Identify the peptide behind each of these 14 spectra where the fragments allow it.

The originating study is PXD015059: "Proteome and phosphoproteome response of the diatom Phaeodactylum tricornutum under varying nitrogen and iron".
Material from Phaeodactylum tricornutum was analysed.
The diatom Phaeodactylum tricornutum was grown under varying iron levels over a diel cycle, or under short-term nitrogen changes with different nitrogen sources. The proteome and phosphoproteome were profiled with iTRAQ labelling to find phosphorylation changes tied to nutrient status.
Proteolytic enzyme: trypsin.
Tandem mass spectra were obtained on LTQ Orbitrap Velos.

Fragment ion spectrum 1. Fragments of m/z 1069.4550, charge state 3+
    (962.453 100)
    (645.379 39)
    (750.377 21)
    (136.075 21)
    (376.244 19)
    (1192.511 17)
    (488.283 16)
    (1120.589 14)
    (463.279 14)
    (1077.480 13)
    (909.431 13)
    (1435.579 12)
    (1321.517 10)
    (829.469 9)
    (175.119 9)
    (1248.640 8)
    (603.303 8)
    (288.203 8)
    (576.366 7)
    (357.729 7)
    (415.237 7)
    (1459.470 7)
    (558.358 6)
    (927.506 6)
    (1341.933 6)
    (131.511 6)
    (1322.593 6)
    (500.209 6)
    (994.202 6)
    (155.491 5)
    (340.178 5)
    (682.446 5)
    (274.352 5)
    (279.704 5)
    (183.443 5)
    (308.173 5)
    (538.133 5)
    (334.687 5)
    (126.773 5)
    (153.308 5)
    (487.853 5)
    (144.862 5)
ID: [iTRAQ8plex]-ASLS[Phospho]PSYQQYDM[Oxidation]NEDDPDFDEALR (98%)
Formula: C126[13C]7H197N33[15N]O54PS | Precursor mass error: +1.7 ppm | Precursor neutral mass: 3205.343 Da
Peak identities:
imm(Y)	136.075
y1+	175.119
y2+	288.203
b1+	376.244
b2+	463.279
y4+	488.283
b3-H2O+	558.358
b3+	576.366
y5+	603.303
b4-H3PO4+	645.379
y6+	750.377
b6-H3PO4+	829.469
b6-H2O+	909.431
y8+	962.453
y9+	1077.480
b8-H3PO4+	1120.589
y10+	1192.511
b9-H3PO4+	1248.640
y12+	1435.579

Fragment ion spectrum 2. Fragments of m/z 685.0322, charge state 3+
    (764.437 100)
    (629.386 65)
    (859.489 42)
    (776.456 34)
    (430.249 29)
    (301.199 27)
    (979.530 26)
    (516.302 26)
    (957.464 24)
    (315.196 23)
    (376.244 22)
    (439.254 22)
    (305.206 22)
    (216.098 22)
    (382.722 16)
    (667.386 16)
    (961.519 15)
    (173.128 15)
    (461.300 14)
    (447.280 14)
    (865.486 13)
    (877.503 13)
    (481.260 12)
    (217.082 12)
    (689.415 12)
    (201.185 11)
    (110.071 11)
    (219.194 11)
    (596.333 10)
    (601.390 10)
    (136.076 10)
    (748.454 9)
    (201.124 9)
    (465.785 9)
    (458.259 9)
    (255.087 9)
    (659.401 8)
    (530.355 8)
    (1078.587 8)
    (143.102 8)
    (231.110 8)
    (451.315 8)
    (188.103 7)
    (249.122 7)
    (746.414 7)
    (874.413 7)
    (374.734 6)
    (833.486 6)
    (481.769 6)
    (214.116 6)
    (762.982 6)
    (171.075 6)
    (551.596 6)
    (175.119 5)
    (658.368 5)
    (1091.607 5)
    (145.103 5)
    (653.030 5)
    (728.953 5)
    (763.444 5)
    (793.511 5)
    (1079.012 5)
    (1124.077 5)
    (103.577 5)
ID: [iTRAQ8plex]-AAS[Phospho]LFTVNTPK[iTRAQ8plex]ES (99%)
Formula: C74[13C]14H146N21[15N]2O30P | Precursor mass error: -0.3 ppm | Precursor neutral mass: 2052.075 Da
Peak identities:
internal VN	214.116
y2-H2O+	217.082
internal FT-H2O	231.110
internal FT	249.122
b1+	376.244
y4++	382.722
b2+	447.280
y6-H2O++	481.260
b3-H3PO4+	516.302
internal PK[iTRAQ8plex]	530.355
b4-H3PO4+	629.386
y3+	667.386
y4-H2O+	746.414
y4+	764.437
b5-H3PO4+	776.456
y5+	865.486
b5+	874.413
b6-H3PO4+	877.503
b6-H2O+	957.464
y6-H2O+	961.519
y6+	979.530
y7+	1078.587

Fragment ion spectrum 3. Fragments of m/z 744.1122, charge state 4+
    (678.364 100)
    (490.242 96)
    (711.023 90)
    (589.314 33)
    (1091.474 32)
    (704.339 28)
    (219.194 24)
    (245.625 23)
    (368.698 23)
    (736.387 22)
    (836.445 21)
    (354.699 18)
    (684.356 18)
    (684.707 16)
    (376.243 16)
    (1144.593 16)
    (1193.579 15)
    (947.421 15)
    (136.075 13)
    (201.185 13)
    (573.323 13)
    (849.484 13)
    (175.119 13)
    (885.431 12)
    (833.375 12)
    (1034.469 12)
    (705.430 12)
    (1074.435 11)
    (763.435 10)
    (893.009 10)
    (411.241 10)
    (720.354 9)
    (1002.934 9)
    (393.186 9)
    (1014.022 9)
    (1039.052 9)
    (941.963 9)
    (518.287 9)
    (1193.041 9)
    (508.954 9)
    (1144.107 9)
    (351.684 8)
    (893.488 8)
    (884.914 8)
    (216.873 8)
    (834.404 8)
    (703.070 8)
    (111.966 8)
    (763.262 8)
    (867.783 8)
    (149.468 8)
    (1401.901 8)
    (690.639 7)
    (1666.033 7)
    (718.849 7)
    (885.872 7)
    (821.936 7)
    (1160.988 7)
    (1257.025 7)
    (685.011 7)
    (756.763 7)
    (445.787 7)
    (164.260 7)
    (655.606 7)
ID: [iTRAQ8plex]-AQS[Phospho]YIQK[iTRAQ8plex]DM[Oxidation]IGSNEDVPMSR (99%)
Formula: C108[13C]14H202N33[15N]2O44PS2 | Precursor mass error: -1.3 ppm | Precursor neutral mass: 2972.420 Da
Peak identities:
imm(Y)	136.075
y1+	175.119
y4++	245.625
b1+	376.243
y3+	393.186
y4+	490.242
b3-H3PO4+	573.323
y5+	589.314
y6+	704.339
b7-H3PO4++	705.430
b4-H3PO4+	736.387
y7+	833.375
b9-H3PO4++	836.445
b5-H3PO4+	849.484
b9++	885.431
b10-H3PO4++	893.009
y8+	947.421
b12++	1014.022
y9+	1034.469
y10-NH3+	1074.435
y10+	1091.474

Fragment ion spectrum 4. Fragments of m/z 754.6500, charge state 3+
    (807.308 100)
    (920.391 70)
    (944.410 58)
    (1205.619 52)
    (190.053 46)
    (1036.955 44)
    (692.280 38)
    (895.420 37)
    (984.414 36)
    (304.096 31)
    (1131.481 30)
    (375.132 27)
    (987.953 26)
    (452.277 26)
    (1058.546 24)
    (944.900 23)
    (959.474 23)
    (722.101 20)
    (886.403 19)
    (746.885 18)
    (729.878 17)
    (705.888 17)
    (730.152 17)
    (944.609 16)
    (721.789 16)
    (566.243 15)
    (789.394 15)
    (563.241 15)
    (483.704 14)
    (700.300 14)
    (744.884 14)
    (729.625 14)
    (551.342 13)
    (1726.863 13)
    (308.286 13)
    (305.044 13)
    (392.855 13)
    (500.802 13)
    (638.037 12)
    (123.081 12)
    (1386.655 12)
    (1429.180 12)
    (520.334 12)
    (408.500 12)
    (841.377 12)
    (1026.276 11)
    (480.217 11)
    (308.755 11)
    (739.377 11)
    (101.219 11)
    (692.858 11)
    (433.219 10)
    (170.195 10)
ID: [Acetyl]-M[Oxidation]NAPERAS[Phospho]SFLLDEDSGER (60%); [Acetyl]-M[Oxidation]NAPERASS[Phospho]FLLDEDSGER (35%)
Same sequence; the site is what is uncertain.
Precursor neutral mass: 2260.928 Da
Peak identities, taking the likeliest candidate:
b1+	190.053
b2+	304.096
b3+	375.132
y5+	563.241
b10-H3PO4++	566.243
y6+	692.280
y7+	807.308
y16-H3PO4++	895.420
y8+	920.391
y16++	944.410
b9-H3PO4+	984.414
y18-H3PO4++	987.953
y18++	1036.955
b10-H3PO4+	1131.481

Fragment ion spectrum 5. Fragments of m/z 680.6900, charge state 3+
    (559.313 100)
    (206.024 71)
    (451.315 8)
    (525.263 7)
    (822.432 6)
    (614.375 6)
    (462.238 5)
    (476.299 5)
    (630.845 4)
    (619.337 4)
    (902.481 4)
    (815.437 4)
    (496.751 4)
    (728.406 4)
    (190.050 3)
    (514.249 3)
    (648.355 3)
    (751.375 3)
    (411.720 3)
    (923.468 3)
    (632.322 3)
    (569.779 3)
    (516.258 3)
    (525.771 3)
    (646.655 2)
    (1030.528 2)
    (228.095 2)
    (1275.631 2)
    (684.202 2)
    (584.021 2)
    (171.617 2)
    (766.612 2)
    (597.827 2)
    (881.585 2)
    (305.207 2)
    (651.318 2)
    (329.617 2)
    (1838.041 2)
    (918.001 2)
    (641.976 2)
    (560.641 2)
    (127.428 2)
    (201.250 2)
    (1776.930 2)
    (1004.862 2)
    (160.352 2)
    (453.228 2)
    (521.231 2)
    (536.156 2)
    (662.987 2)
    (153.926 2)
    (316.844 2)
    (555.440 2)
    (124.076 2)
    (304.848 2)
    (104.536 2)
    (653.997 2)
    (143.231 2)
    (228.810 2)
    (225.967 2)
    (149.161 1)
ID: [iTRAQ8plex]-M[Oxidation]GELATSGASSNYK[iTRAQ8plex] (90%)
Formula: C72[13C]14H142N22[15N]2O30S | Precursor mass error: +1.3 ppm | Precursor neutral mass: 2039.048 Da
Peak identities:
whole tag	305.207
y1+	451.315
y2+	614.375
y3+	728.406
b4+	751.375
y4+	815.437
b5+	822.432
y5+	902.481
b6+	923.468
y7+	1030.528

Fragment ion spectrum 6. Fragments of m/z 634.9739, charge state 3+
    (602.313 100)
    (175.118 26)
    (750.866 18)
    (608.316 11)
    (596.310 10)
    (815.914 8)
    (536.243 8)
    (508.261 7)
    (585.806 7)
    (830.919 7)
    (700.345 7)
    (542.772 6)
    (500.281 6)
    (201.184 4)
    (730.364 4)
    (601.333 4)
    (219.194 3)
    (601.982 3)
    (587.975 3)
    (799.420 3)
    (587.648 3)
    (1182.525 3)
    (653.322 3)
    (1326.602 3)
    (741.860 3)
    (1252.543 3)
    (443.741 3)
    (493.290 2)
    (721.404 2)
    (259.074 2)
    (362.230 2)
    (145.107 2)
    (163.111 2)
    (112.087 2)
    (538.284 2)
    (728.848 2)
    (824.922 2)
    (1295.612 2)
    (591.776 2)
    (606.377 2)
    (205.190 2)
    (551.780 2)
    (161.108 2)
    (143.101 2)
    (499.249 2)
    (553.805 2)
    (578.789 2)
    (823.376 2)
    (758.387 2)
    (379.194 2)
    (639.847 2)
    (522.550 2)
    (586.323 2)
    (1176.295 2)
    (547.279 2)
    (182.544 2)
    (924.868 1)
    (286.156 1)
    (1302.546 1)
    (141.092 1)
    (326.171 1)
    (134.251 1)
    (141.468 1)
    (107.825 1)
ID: [iTRAQ8plex]-TSIDS[Phospho]ERETPIDR (99%)
Formula: C68[13C]7H128N22[15N]O32P | Precursor mass error: -2.1 ppm | Precursor neutral mass: 1901.900 Da
Peak identities:
imm(R-NH3)	112.087
y1+	175.118
internal PID	326.171
y7++	443.741
b2+	493.290
y8-H2O++	499.249
y4+	500.281
y8++	508.261
b7-H3PO4++	538.284
y9-H3PO4++	542.772
y5+	601.333
prec-H3PO4+++	602.313
b3+	606.377
b9-H3PO4++	653.322
y12-H3PO4++	700.345
b4+	721.404
y6+	730.364
b11-H3PO4++	758.387
b12-H3PO4++	815.914
y9+	1182.525

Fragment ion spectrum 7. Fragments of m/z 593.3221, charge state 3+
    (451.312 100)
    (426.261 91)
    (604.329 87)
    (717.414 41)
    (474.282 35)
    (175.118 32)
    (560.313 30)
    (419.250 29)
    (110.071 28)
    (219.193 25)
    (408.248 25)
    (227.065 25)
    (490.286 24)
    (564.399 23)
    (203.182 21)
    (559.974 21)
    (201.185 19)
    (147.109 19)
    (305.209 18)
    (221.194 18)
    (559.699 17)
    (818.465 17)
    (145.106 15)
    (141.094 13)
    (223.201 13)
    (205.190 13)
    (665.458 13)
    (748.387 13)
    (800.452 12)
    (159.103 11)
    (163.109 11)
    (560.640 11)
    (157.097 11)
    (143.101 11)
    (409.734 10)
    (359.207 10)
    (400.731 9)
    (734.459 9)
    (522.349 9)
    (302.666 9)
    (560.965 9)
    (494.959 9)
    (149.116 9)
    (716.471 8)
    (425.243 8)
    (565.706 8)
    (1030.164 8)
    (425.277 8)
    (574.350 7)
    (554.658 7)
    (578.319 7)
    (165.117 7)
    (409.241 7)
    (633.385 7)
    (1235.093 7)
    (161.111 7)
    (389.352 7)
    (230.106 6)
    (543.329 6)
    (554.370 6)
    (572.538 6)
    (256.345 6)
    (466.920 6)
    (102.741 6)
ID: [iTRAQ8plex]-NANLTQS[Phospho]TIK[iTRAQ8plex] (70%); [iTRAQ8plex]-NANLTQST[Phospho]IK[iTRAQ8plex] (25%)
Same sequence; the site is what is uncertain.
Precursor neutral mass: 1776.944 Da
Peak identities, taking the likeliest candidate:
whole tag	305.209
b1+	419.250
y1+	451.312
b2+	490.286
y2+	564.399
b3+	604.329
y3+	665.458
b4+	717.414
y4-H3PO4+	734.459
b5-H2O+	800.452
b5+	818.465

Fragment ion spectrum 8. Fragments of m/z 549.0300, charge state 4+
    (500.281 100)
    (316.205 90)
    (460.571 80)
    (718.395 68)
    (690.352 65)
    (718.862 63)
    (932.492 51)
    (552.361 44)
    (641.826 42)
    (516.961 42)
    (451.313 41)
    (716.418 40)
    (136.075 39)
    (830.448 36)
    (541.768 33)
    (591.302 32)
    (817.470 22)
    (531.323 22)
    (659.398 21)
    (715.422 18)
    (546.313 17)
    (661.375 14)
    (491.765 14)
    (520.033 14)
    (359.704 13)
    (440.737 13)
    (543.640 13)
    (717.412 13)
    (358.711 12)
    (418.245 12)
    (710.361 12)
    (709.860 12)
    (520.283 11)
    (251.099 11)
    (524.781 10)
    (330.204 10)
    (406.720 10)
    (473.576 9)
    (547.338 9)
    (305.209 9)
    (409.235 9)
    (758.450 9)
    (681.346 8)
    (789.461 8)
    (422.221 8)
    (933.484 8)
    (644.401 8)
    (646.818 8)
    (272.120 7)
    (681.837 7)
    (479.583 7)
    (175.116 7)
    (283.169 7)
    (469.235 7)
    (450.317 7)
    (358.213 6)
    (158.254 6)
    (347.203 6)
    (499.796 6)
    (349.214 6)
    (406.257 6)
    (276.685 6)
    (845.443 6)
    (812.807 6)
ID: [iTRAQ8plex]-TAS[Phospho]LGPTVSDSIDRHPR (80%); [iTRAQ8plex]-T[Phospho]ASLGPTVSDSIDRHPR (20%)
Same sequence; the site is what is uncertain.
Precursor neutral mass: 2192.091 Da
Peak identities, taking the likeliest candidate:
y1+	175.116
y4++	283.169
whole tag	305.209
b1+	406.257
y3+	409.235
y7++	440.737
y12+++	460.571
y13+++	479.583
y9++	541.768
b3-H3PO4+	546.313
y10++	591.302
y11++	641.826
b4-H3PO4+	659.398
y12-H2O++	681.346
y12-NH3++	681.837
y12++	690.352
y13-H2O++	709.860
y13-H2O++ isotope	710.361
b5-H3PO4+	716.418
y13++	718.862
y16-H3PO4++	845.443

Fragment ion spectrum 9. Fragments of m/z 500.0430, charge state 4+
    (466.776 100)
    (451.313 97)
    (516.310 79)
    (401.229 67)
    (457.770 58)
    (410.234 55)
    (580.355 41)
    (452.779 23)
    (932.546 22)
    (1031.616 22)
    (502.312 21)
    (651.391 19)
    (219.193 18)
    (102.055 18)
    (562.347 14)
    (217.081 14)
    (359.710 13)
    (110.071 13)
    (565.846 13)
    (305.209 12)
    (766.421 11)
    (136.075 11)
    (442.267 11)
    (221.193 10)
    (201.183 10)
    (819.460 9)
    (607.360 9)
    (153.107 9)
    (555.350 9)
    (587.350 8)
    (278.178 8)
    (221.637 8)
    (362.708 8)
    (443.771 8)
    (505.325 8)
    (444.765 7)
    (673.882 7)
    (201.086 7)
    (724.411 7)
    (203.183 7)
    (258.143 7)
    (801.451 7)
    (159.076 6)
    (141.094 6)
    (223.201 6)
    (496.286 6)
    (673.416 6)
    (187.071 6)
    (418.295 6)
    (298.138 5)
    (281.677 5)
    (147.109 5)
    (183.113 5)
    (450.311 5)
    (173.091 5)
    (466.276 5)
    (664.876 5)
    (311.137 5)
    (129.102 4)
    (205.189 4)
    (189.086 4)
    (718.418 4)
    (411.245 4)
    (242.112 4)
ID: [iTRAQ8plex]-HLYTLVVTDAEK[iTRAQ8plex] (99%)
Formula: C77[13C]14H149N21[15N]2O26 | Precursor mass error: -1.3 ppm | Precursor neutral mass: 1996.143 Da
Peak identities:
imm(E)	102.055
imm(H)	110.071
imm(Y)	136.075
internal DA-CO	159.076
internal AE-CO	173.091
internal DA	187.071
internal TD-CO	189.086
internal AE	201.086
internal TD	217.081
b1++	221.637
b2++	278.178
y2-H2O++	281.677
whole tag	305.209
b3++	359.710
b4-H2O++	401.229
b4++	410.234
b1+	442.267
y1+	451.313
b5-H2O++	457.770
b5++	466.776
b6++	516.310
b2+	555.350
y2-H2O+	562.347
b7++	565.846
y2+	580.355
b8-H2O++	607.360
y3+	651.391
b9-H2O++	664.876
b9++	673.882
b3+	718.418
y4+	766.421
b4-H2O+	801.451
b4+	819.460
b5+	932.546
b6+	1031.616

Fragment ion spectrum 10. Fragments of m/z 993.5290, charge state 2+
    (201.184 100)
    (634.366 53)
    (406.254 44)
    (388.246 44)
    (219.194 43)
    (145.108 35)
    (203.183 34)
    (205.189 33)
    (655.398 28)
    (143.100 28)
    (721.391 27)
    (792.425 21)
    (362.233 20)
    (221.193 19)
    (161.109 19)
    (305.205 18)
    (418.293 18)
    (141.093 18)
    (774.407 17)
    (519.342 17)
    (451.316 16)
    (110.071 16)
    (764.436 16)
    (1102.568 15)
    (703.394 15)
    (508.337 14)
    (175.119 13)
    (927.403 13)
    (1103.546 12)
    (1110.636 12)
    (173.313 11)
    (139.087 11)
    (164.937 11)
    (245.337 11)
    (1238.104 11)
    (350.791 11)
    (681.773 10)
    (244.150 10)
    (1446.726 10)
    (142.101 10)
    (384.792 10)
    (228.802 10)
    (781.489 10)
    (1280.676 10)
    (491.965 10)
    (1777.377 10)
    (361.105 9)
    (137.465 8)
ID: [iTRAQ8plex]-TLDSATS[Phospho]TGIFGK[iTRAQ8plex] (50%); [iTRAQ8plex]-TLDSAT[Phospho]STGIFGK[iTRAQ8plex] (35%); [iTRAQ8plex]-TLDSATST[Phospho]GIFGK[iTRAQ8plex] (10%)
Same sequence; the site is what is uncertain.
Precursor neutral mass: 1985.043 Da
Peak identities, taking the likeliest candidate:
b1+	406.254
y1+	451.316
y2+	508.337
b2+	519.342
b3+	634.366
y3+	655.398
b4-H2O+	703.394
b4+	721.391
a5+	764.436
b5-H2O+	774.407
b5+	792.425

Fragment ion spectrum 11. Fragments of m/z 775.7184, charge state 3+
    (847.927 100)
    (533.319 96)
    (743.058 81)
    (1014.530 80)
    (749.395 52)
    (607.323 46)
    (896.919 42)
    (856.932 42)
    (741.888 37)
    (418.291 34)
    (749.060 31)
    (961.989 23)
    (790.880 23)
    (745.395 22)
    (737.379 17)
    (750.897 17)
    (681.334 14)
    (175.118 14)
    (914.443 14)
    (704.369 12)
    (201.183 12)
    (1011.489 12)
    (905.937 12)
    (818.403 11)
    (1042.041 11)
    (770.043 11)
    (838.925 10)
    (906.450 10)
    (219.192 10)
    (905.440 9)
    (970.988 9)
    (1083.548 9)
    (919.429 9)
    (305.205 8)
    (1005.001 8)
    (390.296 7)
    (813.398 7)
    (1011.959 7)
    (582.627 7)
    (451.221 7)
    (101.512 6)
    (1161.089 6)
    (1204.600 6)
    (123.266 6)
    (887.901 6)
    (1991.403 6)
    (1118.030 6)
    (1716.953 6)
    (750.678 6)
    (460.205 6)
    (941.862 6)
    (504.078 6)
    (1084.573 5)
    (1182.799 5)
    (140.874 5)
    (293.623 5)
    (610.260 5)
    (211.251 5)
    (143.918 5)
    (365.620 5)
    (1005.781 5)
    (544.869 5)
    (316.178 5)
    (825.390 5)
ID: [iTRAQ8plex]-IDPDAATRS[Phospho]PVNATATNAR (85%)
Formula: C86[13C]7H158N30[15N]O36P | Precursor mass error: -4.1 ppm | Precursor neutral mass: 2324.133 Da
Peak identities:
y1+	175.118
a1+	390.296
b1+	418.291
b2+	533.319
b9-H3PO4++	607.323
y7+	704.369
y15-H3PO4++	741.888
prec-H3PO4+++	743.058
b4+	745.395
prec-NH3+++	770.043
y15++	790.880
y8+	818.403
y17-H3PO4++	847.927
y17-H2O++	887.901
y17++	896.919
y18-H3PO4++	905.440
y18-H3PO4++ isotope	905.937
y10+	1014.530
y11-H3PO4+	1083.548

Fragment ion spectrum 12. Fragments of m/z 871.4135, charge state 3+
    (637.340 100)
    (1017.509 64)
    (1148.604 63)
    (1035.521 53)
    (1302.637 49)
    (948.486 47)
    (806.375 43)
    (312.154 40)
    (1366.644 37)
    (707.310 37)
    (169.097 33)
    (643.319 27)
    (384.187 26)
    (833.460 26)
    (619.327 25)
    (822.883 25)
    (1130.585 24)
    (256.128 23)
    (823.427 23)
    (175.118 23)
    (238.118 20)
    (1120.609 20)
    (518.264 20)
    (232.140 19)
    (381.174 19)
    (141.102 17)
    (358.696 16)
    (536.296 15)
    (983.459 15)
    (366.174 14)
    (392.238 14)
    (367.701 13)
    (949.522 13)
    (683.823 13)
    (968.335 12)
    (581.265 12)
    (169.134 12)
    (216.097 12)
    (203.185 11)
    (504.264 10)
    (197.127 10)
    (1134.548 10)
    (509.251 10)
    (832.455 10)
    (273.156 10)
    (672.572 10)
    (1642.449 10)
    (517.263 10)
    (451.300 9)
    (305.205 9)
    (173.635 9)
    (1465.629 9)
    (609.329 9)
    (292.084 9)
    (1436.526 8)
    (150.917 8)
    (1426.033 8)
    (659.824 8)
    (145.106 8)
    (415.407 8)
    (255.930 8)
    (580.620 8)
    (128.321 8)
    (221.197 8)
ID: [iTRAQ8plex]-SGSTPVDSLPASQIYGS[Phospho]M[Oxidation]TTGR (95%)
Formula: C99[13C]7H175N29[15N]O42PS | Precursor mass error: +1.6 ppm | Precursor neutral mass: 2611.219 Da
Peak identities:
internal PA-CO	141.102
internal PA	169.097
internal PV-CO	169.134
y1+	175.118
internal PV	197.127
internal SQ	216.097
y2+	232.140
internal PAS-H2O	238.118
internal PAS	256.128
internal PVD	312.154
internal PASQ	384.187
b1+	392.238
b3+	536.296
y5+	581.265
b4-H2O+	619.327
b4+	637.340
y13-H3PO4++	683.823
y7-H3PO4+	707.310
b6+	833.460
b7+	948.486
y8+	968.335
y9-H3PO4+	983.459
b8-H2O+	1017.509
b8+	1035.521
a9+	1120.609
b9-H2O+	1130.585
b9+	1148.604
y13-H3PO4+	1366.644

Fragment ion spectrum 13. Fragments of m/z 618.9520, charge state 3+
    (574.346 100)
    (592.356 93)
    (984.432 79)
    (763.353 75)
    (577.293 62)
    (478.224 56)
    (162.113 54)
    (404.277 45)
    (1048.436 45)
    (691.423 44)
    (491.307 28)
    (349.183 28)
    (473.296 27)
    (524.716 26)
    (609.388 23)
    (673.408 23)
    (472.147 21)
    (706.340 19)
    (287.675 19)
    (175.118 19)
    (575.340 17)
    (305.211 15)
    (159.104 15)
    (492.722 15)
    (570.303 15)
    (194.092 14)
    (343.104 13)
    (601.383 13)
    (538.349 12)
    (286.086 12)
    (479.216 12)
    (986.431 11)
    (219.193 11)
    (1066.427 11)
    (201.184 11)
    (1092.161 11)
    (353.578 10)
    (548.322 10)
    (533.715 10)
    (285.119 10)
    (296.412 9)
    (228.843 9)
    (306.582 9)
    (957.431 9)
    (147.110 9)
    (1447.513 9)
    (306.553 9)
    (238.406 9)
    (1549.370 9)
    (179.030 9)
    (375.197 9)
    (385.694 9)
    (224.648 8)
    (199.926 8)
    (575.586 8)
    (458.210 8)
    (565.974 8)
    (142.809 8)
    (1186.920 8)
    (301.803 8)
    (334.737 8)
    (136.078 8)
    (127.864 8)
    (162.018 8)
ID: [iTRAQ8plex]-VSTVSS[Phospho]M[Oxidation]GEVESSR (60%); [iTRAQ8plex]-VSTVS[Phospho]SM[Oxidation]GEVESSR (35%)
Same sequence; the site is what is uncertain.
Precursor neutral mass: 1853.834 Da
Peak identities, taking the likeliest candidate:
y1+	175.118
whole tag	305.211
y3+	349.183
b1+	404.277
b2-H2O+	473.296
y4+	478.224
b2+	491.307
y10-H3PO4++	533.715
b3-H2O+	574.346
y5+	577.293
b3+	592.356
b4-H2O+	673.408
b4+	691.423
y6+	706.340
y7+	763.353
y10-H3PO4+	1066.427

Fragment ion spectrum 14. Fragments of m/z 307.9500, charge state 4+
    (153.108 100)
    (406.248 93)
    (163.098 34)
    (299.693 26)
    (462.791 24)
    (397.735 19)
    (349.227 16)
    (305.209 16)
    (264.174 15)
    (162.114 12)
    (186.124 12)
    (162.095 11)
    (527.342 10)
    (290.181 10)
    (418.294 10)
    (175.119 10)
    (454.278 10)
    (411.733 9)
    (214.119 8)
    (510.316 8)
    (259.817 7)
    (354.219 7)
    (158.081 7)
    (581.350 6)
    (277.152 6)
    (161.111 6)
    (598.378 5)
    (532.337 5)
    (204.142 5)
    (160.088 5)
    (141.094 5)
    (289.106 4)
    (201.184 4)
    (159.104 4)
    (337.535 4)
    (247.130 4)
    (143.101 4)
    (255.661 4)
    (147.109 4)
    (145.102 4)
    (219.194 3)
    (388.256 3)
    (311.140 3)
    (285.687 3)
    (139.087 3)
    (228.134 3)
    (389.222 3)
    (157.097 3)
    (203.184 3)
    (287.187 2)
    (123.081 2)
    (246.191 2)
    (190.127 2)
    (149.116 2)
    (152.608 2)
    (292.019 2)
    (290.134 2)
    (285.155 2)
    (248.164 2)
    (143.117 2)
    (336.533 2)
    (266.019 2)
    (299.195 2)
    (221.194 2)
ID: [iTRAQ8plex]-LNVAPVRR (98%)
Formula: C47[13C]7H97N18[15N]O13 | Precursor mass error: -0.8 ppm | Precursor neutral mass: 1227.771 Da
Peak identities:
y1+	175.119
y4-NH3++	255.661
y4++	264.174
internal NVA	285.155
y5++	299.693
y6++	349.227
y7-NH3++	397.735
y7++	406.248
b1+	418.294
y4-NH3+	510.316
y4+	527.342
b2+	532.337
y5-NH3+	581.350
y5+	598.378